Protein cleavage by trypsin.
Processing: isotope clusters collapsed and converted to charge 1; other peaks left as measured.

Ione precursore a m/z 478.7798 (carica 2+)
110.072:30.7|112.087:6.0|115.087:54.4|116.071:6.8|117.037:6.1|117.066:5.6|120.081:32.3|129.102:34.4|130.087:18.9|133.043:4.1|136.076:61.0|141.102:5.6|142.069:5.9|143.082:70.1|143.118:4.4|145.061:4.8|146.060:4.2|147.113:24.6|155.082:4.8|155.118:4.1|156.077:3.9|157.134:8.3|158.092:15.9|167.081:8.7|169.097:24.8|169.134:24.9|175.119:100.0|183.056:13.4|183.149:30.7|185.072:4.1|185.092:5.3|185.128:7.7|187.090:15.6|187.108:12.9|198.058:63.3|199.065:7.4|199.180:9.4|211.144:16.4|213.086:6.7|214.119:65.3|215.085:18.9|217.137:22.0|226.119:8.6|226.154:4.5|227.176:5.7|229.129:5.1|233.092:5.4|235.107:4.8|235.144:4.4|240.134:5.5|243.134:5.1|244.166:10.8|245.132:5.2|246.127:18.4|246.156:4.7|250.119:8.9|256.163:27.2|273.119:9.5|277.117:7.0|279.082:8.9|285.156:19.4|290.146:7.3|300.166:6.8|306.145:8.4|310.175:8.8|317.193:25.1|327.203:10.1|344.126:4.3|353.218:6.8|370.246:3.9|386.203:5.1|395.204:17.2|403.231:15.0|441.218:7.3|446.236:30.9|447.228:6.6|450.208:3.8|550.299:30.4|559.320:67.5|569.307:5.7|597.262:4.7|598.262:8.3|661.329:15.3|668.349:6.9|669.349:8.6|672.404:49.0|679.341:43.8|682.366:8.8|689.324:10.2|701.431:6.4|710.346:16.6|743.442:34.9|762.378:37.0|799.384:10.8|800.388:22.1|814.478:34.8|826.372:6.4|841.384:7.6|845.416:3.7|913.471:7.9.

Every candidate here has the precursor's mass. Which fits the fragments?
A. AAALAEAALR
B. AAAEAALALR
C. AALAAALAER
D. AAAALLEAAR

D, i.e. AAAALLEAAR. Looking at matched b and y ions, we get 8 for A, 6 for B, 6 for C and 11 for D.

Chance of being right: 0.99
Assignments: 175.119 y(1) | 246.156 y(2) | 317.193 y(3) | 446.236 y(4) | 559.320 y(5) | 672.404 y(6) | 743.442 y(7) | 814.478 y(8) | 143.082 b(2) | 214.119 b(3) | 285.156 b(4) | 158.092 y(1)-NH3 | 229.129 y(2)-NH3 | 300.166 y(3)-NH3 | 115.087 a(2) | 327.203 internal-AAAL | 112.087 imm(R-NH3)